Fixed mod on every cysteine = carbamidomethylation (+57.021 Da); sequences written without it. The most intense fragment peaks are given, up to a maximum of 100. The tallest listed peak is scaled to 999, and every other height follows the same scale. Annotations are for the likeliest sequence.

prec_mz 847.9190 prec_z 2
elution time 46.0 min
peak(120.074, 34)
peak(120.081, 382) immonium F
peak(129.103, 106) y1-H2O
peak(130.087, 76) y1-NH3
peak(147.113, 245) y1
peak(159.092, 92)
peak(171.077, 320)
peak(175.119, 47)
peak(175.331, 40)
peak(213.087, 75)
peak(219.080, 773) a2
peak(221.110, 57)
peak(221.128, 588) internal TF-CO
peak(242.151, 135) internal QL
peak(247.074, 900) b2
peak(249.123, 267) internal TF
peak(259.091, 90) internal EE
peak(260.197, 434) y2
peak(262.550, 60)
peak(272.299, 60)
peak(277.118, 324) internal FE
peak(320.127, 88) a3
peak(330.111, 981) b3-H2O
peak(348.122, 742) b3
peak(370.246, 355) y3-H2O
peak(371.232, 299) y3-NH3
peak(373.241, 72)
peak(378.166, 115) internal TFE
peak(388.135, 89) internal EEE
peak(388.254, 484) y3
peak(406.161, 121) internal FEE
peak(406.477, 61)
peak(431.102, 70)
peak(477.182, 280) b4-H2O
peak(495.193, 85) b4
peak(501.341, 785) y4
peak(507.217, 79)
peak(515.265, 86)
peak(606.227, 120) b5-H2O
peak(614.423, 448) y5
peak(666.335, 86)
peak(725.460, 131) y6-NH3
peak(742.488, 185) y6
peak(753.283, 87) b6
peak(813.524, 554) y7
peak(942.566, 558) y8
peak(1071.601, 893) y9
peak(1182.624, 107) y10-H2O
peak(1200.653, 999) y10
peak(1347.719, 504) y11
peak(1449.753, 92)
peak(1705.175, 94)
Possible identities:
- DMTFEEEAQLLQLK (99%)
Mass error: +0.1 ppm | Share of listed intensity explained: 90% | Bond coverage: 12 of 13 | Protein match: Peptidyl-prolyl cis-trans isomerase FKBP8 (FKBP8, Q14318) | Order taken from the database: D1-M2

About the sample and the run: The sample analysed here came from Homo sapiens. The sample: run type: fraction series; strain: Hep3B; material: cells; health: hepatocellular carcinoma; method: Q Exactive, data-dependent LC-MS/MS; fraction: fraction 1. The technique used to fragment the peptides was HCD.